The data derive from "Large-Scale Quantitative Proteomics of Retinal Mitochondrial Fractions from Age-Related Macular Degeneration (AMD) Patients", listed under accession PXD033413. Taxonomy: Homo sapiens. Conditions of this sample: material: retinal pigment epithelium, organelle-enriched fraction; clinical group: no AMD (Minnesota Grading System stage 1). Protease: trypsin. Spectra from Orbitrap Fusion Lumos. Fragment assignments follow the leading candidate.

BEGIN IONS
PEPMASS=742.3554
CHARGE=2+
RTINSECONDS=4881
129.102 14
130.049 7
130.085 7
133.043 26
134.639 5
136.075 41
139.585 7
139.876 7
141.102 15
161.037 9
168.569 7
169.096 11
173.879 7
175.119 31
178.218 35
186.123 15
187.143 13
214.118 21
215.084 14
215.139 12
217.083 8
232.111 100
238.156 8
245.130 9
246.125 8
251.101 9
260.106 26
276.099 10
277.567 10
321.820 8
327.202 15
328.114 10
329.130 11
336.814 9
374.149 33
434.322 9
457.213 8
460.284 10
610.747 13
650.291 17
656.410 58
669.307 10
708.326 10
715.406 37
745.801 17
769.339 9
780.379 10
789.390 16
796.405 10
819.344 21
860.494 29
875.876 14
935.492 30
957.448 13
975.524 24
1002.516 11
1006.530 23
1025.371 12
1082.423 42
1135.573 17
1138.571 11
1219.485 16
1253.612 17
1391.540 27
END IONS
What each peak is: 175.119 y1; 460.284 y4; 656.410 y6; 860.494 y8; 975.524 y9; 1138.571 y10; 1253.612 y11; 328.114 b3-H2O; 136.075 imm(Y)
Candidate: ETDYN[+0.9840]GFPVVVSR (prob. 99%)
Modifications: deamidation on N5
Precursor error: -1.9 ppm
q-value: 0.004
Protein match: H(+)/Cl(-) exchange transporter 4 (CLCN4, P51793)
Protein positions: 628-640
Measured neutral mass: 1482.696 Da